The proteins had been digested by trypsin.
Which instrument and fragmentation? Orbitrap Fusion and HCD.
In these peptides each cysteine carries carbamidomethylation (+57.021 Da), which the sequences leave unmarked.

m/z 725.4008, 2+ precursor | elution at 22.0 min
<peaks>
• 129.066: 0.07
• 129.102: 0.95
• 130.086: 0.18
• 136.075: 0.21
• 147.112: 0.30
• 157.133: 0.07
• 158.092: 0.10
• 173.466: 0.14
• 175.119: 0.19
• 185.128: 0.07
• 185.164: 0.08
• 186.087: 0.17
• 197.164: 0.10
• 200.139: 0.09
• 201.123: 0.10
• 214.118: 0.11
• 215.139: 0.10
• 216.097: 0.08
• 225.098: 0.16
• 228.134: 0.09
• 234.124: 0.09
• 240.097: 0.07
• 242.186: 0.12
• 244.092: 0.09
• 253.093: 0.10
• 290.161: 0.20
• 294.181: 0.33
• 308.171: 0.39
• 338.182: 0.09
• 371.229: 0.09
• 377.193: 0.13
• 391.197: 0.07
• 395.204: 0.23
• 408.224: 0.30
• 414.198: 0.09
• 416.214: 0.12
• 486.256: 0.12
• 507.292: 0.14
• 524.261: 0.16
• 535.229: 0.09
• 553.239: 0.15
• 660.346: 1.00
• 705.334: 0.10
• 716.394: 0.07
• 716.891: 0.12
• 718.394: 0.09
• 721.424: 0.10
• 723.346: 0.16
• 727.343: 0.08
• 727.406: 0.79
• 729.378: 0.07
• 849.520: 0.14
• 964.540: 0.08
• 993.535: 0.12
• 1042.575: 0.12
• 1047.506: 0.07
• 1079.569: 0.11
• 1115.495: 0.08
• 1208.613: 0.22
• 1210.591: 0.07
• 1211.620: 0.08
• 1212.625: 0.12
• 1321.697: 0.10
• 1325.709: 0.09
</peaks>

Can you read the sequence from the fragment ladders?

The precursor has m/z 725.4008 and charge 2+, which gives a neutral mass of 1448.787 Da.

y ladder (C-terminus first), start = water + proton (19.018):
y1 147.112: +128.094 = K
y2 294.181: +147.069 = F
y3 408.224: +114.043 = N
y4 507.292: +99.068 = V
y6 721.424: +214.132 = tentatively L/I + T, order unknown
y7 849.520: +128.096 = K
y8 964.540: +115.020 = D
y9 1079.569: +115.029 = D
y10 1208.613: +129.044 = E
y11 1321.697: +113.084 = L/I
Mass difference, last y ion to MH+: 128.10 = K

Take a proton (1.007) as the start and read the b series from the N-terminus:
b2 242.186: +241.179 = tentatively K + L/I, order unknown
b3 371.229: +129.043 = E
b4 486.256: +115.027 = D
b6 729.378: +243.122 = tentatively D + K, or R + S, order unknown
b 1042.575: +313.197 = a stretch that the mass alone does not identify
From the last b ion up to MH+ less water: 389.21 = a stretch that the mass alone does not identify

From these steps alone: KLEDDK<214.132>VNFK. Read L as L or I.

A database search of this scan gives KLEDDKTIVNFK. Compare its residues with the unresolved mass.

The gap of 214.132 is TI, calculated 214.132.
The peptide's calculated mass is 1448.787 Da.

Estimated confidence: 99%
Annotation: y1 147.112; y2 294.181; y3 408.224; y4 507.292; y6 721.424; y7 849.520; y8 964.540; y9 1079.569; y10 1208.613; y11 1321.697; b2 242.186; b3 371.229; b4 486.256; b6 729.378; b9 1042.575; y1-H2O 129.102; y1-NH3 130.086; y3-NH3 391.197; p-H2O²⁺ 716.394; p-NH3²⁺ 716.891